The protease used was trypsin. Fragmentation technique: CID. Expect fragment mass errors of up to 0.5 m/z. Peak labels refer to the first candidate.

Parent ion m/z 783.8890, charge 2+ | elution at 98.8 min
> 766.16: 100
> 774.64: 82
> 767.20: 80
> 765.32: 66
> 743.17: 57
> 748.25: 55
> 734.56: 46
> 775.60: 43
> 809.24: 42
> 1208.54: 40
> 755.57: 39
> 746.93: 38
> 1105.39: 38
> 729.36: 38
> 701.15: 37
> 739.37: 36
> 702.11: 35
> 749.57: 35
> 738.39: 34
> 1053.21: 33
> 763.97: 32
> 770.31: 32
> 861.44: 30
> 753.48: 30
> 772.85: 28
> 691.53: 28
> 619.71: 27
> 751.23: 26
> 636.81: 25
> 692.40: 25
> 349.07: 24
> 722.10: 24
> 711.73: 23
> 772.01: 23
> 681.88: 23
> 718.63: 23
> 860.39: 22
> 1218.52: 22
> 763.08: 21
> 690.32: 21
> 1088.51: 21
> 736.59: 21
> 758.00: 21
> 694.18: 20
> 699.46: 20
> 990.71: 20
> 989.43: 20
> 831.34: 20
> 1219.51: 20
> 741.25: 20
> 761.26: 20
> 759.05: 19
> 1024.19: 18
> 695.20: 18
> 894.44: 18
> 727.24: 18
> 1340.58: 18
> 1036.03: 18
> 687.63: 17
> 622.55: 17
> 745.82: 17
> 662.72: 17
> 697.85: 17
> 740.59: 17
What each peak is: y3 (349.07), y6 (690.32), y10 (1208.54), b9 (1105.39), b10 (1218.52), b7-NH3 (860.39), b8-NH3 (989.43), b9-NH3 (1088.51), prec-H2O²⁺ (774.64), b10 iso1 (1219.51)
Ranked matches: {"NLMEEFLEVLDSK": "confident"}
Chemical formula: C69H111N15O24S
Theoretical neutral mass: 1565.7647 Da
Cleavages seen: 4 of 12
Stretches of unproven order: N1-M3, E4-L7, E8-V9, D11-K13